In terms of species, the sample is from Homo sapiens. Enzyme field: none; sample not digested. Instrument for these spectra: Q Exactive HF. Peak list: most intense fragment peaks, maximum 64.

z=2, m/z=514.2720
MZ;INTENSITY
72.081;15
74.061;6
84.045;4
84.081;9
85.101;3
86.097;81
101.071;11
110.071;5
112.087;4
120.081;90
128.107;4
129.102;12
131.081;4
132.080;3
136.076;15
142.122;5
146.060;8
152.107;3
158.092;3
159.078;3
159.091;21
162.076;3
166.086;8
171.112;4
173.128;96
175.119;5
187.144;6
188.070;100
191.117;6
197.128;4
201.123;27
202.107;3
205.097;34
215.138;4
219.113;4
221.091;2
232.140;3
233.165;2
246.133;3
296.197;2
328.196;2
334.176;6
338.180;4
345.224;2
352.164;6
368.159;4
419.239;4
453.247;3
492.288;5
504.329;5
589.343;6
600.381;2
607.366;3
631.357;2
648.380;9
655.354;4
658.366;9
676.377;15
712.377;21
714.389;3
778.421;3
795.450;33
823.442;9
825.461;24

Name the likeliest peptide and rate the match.
* RVYIGSFW (prob. 0.98)

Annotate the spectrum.
120.08 = imm(F), 86.10 = imm(L/I), 205.10 = y1, 795.45 = a7, 159.09 = imm(W), 676.38 = b6, 136.08 = imm(Y), 72.08 = imm(V), 823.44 = b7, 648.38 = a6, 658.37 = b6-H2O, 352.16 = y2, 589.34 = b5, 334.18 = int(YIG), 419.24 = b3, 112.09 = imm(R-NH3)

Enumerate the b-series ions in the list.
b3, b5, b6 and b7.

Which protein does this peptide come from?
EH domain-containing protein 2 (EHD2, Q9NZN4), residues 251 to 258 (not unique: other genes encoding it, 3).

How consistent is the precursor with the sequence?
Using the theoretical m/z of 514.2716, one obtains an error of +0.7 ppm.